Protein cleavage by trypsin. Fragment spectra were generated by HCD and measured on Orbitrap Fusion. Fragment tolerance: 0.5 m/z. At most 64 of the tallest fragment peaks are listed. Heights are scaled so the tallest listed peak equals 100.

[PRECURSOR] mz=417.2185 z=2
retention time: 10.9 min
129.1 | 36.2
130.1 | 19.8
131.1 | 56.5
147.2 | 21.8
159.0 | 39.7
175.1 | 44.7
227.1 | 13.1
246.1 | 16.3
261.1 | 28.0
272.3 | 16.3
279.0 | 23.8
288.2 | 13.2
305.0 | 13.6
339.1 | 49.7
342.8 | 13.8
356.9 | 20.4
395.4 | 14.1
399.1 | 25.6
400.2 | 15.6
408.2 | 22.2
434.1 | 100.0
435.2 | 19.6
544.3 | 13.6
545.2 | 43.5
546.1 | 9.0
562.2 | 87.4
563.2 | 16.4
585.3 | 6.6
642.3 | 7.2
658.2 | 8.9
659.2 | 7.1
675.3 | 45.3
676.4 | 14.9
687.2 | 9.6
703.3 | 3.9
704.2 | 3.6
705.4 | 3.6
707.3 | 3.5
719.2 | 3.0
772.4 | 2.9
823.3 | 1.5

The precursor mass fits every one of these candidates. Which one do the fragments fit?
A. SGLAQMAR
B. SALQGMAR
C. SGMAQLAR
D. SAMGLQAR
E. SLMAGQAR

B, sequence SALQGMAR. Matched b and y ion counts: 4 for A, 9 for B, 3 for C, 7 for D and 3 for E.

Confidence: very strong
Ions assigned: a(2) (131.1) | b(2) (159.0) | y(1) (175.1) | y(2) (246.1) | b(4) (400.2) | precursor-H2O^2+ (408.2) | y(4) (434.1) | y(4) M+1 (435.2) | y(5)-NH3 (545.2) | y(5)-NH3 M+1 (546.1) | y(5) (562.2) | y(5) M+1 (563.2) | b(7)-NH3 (642.3) | y(6)-NH3 (658.2) | y(6) (675.3) | y(6) M+1 (676.4)